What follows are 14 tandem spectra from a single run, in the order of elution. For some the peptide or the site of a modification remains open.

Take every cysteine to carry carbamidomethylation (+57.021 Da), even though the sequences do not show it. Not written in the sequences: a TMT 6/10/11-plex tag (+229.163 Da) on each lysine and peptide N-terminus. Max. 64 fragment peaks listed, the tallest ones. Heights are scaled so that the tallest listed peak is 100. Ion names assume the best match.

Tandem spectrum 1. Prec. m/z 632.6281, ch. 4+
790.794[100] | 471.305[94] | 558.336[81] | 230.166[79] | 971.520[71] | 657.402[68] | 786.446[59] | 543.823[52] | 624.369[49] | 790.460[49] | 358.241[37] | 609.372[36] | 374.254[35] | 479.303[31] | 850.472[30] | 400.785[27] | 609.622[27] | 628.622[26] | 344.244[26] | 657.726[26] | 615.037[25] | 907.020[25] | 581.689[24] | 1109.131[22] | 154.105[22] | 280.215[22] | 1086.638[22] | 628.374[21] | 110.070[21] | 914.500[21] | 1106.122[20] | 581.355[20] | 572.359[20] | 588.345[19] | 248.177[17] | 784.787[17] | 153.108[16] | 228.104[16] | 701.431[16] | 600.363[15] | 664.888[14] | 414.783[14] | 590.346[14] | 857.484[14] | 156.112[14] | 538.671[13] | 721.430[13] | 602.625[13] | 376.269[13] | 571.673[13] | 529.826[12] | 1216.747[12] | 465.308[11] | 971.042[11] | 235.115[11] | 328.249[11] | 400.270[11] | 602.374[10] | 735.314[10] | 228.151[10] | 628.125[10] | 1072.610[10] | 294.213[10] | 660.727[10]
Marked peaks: -
Top candidate: no confident match

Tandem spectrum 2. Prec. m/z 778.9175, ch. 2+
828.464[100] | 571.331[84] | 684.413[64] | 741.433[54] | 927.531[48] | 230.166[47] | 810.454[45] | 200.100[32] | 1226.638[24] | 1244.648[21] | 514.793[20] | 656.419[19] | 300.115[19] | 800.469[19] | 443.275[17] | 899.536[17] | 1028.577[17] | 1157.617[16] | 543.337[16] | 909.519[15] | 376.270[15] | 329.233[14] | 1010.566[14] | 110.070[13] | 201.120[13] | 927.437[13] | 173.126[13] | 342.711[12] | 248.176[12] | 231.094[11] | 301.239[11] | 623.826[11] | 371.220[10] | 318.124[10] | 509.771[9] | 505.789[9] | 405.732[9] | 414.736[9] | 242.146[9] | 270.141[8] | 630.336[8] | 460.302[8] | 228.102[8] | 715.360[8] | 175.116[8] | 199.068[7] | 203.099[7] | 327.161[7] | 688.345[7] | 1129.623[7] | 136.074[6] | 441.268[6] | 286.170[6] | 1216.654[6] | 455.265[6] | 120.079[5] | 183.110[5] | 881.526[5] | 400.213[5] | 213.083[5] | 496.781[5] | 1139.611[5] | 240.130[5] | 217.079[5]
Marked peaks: -
Top candidate: not identified

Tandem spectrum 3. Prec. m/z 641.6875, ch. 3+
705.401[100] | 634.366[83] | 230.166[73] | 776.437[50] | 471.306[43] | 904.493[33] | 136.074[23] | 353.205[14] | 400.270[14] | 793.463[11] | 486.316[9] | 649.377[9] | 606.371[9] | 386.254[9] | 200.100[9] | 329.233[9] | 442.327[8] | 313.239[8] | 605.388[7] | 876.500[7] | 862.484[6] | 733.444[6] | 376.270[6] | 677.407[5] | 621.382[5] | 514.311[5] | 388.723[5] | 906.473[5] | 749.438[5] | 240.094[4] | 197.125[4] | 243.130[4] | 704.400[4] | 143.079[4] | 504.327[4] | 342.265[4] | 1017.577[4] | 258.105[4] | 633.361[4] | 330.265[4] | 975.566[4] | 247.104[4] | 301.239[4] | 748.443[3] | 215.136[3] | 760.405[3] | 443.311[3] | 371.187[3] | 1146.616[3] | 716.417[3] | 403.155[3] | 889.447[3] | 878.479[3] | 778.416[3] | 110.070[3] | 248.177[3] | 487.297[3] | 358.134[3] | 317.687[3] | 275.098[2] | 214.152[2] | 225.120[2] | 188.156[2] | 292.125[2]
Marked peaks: -
Top candidate: no confident match

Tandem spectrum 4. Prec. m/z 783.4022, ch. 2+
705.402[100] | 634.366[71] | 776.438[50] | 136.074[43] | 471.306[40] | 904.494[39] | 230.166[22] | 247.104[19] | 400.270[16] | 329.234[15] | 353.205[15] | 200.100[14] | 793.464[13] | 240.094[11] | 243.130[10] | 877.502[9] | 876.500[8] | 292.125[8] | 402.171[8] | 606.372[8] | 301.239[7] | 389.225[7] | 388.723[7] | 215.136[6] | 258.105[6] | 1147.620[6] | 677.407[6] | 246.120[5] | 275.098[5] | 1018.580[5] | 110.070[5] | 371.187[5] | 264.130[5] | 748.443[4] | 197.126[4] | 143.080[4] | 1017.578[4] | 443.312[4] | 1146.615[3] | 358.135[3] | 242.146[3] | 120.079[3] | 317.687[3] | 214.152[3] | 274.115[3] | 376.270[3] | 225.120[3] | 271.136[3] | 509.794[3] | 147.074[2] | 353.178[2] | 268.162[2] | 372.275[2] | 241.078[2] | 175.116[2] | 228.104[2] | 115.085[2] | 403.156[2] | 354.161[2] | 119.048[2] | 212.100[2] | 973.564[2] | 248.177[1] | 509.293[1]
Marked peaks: -
Top candidate: not identified

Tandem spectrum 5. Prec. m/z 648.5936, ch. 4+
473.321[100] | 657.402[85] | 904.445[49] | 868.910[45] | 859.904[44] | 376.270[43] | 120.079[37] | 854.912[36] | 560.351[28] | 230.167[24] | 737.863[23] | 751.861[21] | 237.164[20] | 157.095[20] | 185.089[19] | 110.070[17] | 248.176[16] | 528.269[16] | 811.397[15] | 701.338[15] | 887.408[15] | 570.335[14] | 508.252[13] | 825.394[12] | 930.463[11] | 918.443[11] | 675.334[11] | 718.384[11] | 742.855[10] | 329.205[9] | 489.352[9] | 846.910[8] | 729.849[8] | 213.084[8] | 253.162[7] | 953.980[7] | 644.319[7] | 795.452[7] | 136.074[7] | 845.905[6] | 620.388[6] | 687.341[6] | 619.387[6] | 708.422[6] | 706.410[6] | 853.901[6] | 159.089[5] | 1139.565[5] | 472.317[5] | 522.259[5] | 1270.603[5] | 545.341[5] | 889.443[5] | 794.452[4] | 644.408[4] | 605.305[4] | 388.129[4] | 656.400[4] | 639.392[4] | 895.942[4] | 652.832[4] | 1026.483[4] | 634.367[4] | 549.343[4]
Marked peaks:
| m/z | ion |
|---|---|
| 549.343 | y9(2+) |
| 508.252 | b2 +DY |
| 136.074 | imm Y |
Top candidate: DYQEIAGQLSCLEAVLQRIR
Certainty: 35%

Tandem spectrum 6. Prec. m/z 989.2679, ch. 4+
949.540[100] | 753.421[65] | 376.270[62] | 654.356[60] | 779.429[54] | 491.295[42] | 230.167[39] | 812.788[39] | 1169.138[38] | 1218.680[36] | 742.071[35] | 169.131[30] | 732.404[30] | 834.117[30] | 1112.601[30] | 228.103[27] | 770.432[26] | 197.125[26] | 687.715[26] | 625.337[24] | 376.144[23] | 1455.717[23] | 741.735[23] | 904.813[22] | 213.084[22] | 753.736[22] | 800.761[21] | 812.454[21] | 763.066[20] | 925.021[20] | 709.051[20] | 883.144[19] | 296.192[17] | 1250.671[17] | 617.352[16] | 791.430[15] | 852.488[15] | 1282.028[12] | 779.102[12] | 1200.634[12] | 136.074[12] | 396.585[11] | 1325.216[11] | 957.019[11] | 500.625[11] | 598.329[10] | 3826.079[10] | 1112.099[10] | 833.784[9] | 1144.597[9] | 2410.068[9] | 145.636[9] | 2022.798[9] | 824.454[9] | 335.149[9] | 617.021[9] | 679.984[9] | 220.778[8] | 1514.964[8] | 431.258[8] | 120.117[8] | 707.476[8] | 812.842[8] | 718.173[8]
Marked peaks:
| m/z | ion |
|---|---|
| 376.270 | y1 +K |
| 491.295 | y2 +D |
| 654.356 | y3 +Y |
| 753.421 | y4 +V |
| 852.488 | y5 +V |
| 949.540 | y6 +P |
| 1455.717 | y10 |
| 957.019 | b10(2+) |
| 763.066 | b13(3+) +PNY |
| 1200.634 | b14(2+) +I |
| 800.761 | b14(3+) |
| 833.784 | b15(3+) +V |
| 296.192 | int PVV |
| 376.144 | int PDY |
| 136.074 | imm Y |
| 230.167 | cleaved tag |
Top candidate: EFTSKM[Oxidation]DLEKPNYIVPDYMPVVYDK
Certainty: 90%
Mods: oxidation on M6
Chemical formula: C171[13C]16H289N33[15N]4O51S2
Monoisotopic mass: 3953.1018 Da
Bonds covered: 10 of 24
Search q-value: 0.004

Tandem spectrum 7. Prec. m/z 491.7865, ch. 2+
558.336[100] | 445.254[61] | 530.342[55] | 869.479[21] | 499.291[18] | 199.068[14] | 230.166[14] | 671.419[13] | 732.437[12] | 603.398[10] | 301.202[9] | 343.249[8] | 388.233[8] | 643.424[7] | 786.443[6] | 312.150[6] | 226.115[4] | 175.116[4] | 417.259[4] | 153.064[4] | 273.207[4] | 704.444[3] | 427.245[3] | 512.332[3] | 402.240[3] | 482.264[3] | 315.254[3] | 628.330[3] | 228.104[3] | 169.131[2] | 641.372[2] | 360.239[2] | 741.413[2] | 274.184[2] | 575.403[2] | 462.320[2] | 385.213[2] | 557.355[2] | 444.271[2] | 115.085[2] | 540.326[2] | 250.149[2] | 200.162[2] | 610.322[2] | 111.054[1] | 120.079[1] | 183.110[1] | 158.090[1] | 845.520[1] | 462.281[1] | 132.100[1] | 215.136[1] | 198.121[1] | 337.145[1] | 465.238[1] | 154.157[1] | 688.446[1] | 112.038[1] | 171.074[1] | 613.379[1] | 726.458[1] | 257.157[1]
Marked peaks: -
Top candidate: no confident match

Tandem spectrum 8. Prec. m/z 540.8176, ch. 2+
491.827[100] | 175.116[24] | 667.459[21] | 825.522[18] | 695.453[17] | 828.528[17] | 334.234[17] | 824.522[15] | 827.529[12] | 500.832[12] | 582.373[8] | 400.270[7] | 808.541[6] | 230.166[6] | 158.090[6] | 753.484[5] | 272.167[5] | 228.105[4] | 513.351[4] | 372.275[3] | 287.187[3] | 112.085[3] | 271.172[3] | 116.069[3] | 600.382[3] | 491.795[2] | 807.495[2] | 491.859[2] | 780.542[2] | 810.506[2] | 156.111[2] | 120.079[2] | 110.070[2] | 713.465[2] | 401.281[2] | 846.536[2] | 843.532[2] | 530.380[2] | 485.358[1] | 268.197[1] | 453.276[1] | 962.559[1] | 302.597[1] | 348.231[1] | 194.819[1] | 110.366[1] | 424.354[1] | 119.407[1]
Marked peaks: -
Top candidate: no peptide assigned

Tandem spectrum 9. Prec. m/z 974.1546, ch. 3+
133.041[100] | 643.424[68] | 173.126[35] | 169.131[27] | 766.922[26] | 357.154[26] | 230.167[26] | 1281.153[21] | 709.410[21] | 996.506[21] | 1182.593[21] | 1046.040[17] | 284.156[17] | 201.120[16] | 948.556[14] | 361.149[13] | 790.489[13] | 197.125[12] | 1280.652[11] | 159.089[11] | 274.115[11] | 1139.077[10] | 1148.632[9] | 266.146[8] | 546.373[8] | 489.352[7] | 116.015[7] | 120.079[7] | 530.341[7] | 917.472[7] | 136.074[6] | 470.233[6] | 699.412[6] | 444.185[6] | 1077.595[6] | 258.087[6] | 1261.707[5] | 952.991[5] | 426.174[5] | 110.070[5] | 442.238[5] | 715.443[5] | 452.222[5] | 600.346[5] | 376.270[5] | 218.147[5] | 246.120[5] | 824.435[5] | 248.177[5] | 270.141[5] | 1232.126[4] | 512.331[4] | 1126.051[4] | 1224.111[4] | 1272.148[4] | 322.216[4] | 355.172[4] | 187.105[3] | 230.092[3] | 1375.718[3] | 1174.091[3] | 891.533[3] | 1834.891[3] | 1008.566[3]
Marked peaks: -
Top candidate: no confident match

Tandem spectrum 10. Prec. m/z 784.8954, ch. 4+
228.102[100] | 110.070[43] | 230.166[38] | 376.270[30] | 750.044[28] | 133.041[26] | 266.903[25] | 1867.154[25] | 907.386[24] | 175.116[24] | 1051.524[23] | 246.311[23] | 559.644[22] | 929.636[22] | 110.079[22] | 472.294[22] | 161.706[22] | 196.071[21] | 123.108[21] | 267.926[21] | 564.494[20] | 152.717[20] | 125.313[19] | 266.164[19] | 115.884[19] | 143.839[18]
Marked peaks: -
Top candidate: none found

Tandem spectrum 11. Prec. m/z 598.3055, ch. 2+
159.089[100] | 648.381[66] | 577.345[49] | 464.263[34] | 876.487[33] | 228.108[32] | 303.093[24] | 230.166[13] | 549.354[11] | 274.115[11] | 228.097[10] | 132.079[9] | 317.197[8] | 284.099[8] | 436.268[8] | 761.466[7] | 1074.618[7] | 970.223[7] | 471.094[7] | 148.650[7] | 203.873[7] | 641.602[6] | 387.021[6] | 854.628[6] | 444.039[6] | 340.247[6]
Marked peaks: -
Top candidate: unidentified

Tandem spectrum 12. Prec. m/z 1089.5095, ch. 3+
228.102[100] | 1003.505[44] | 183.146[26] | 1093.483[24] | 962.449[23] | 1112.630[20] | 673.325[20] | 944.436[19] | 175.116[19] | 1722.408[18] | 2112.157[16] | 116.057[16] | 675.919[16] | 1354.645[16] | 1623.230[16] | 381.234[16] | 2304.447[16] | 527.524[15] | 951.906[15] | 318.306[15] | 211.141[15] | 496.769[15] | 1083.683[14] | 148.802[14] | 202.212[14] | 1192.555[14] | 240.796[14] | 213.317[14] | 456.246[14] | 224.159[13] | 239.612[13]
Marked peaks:
| m/z | ion |
|---|---|
| 175.116 | y1 +R |
| 1003.505 | y8 |
| 673.325 | b4 |
| 962.449 | b7 +TTS |
| 1093.483 | b8 +M |
| 1192.555 | b9 +V |
| 944.436 | b7-18 |
Top candidate: NEAETTSMVSMPLYAVM[Oxidation]YPVFNELER
Certainty: 35%
Alternatives: NEAETTSMVSM[Oxidation]PLYAVMYPVFNELER [25%]
The fragments leave the site open.

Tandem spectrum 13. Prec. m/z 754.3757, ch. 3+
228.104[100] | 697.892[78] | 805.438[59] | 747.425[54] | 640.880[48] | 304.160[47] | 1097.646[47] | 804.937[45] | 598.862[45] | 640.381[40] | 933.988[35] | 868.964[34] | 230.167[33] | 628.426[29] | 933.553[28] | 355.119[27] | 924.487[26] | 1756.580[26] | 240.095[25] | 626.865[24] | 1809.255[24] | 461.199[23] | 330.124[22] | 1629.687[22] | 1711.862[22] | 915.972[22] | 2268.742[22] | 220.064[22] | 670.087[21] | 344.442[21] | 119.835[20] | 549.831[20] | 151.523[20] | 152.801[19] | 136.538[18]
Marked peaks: -
Top candidate: unassigned

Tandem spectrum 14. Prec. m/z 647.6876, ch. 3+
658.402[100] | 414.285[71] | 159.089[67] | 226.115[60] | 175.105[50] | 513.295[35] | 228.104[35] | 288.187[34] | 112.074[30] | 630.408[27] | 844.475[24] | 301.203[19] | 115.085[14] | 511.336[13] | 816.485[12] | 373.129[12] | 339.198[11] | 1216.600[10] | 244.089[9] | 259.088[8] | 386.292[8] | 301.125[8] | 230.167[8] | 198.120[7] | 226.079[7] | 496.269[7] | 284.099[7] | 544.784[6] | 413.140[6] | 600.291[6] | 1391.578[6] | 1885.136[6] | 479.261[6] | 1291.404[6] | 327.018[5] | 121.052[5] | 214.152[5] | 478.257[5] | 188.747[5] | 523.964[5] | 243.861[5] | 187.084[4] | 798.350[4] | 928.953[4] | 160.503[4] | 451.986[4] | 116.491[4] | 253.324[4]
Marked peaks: -
Top candidate: no confident match

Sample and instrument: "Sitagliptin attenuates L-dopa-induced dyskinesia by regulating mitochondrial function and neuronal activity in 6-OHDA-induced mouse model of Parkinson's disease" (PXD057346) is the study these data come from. Sample origin: Mus musculus. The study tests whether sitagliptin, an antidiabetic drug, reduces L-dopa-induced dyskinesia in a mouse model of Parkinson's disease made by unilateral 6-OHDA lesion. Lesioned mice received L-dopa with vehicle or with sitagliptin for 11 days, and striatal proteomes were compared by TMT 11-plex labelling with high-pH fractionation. Sample details: run type: fraction series; material: striatum; mixed conditions: vehicle + L-dopa and sitagliptin + L-dopa; fraction: fraction 09. The digestion used trypsin. MS instrument: Orbitrap Exploris 240 | fragmentation: HCD.